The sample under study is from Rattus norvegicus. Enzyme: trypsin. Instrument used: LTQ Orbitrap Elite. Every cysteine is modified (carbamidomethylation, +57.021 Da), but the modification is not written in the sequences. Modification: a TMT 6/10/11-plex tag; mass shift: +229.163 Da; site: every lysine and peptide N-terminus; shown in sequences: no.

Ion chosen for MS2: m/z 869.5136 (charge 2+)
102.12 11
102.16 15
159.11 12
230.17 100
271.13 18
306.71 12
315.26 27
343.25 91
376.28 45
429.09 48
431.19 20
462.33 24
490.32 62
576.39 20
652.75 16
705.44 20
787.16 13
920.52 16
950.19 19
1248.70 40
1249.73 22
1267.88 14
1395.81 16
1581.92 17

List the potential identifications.
- LFPGFEIETVK | 99%

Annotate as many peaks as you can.
230.17 (tag ion) | 315.26 (a1) | 343.25 (b1) | 376.28 (y1) | 431.19 (int(PGFE)) | 462.33 (a2) | 490.32 (b2) | 576.39 (y3) | 705.44 (y4) | 920.52 (b6) | 1248.70 (y9)

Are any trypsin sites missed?
No missed cleavages.

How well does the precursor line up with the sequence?
The computed m/z is 869.5132; the error is therefore +0.5 ppm.

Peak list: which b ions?
b1, b2 and b6.